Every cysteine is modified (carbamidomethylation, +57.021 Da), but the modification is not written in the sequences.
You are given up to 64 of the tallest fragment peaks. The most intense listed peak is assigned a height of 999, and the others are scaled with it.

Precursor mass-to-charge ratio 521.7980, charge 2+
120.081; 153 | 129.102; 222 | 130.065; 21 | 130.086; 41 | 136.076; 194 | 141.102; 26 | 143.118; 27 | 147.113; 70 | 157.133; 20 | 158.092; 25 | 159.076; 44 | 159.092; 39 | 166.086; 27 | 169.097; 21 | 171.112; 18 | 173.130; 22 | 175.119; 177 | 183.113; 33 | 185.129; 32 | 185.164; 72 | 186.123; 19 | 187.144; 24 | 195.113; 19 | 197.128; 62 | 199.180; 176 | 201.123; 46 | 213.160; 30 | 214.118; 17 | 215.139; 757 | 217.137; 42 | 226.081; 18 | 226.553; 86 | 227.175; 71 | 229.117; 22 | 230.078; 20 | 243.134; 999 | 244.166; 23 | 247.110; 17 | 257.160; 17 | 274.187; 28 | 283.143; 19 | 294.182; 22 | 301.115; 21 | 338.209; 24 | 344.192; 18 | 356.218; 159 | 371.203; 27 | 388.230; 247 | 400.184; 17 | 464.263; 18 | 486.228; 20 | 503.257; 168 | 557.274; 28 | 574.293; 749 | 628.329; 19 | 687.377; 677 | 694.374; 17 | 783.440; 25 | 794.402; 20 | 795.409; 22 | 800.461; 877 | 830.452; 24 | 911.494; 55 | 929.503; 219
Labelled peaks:
157.133	internal-LA-CO
158.092	y1-NH3
175.119	y1
185.129	internal-LA
186.123	internal-NV-CO
199.180	internal-LL-CO
214.118	internal-NV
215.139	a2
227.175	internal-LL
230.078	internal-DN
243.134	b2
257.160	y2-NH3
274.187	y2
301.115	internal-ADN
338.209	b3-H2O
344.192	y6²⁺
356.218	b3
371.203	y3-NH3
388.230	y3
400.184	internal-ADNV
486.228	y4-NH3
503.257	y4
574.293	y5
687.377	y6
783.440	y7-NH3
800.461	y7
911.494	y8-H2O
929.503	y8
Sequence: LELLADNVR
Posterior probability: 99%
Modified residues: none; Mass error: -0.4 ppm; Matched intensity: 78%; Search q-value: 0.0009; Source protein: L-lactate dehydrogenase (ldh, H9UDA3); Location: 86-94; Organism: Fervidobacterium pennivorans; Measured neutral mass: 1041.581 Da; Order not shown by the fragments: none

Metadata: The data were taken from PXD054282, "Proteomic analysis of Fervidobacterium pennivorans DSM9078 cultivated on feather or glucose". The sample analysed here came from Fervidobacterium pennivorans DSM 9078. Sample details: strain: DSM 9078; genome: CP003260. Proteins were proteolysed with trypsin. Spectrometer: Orbitrap Exploris 480.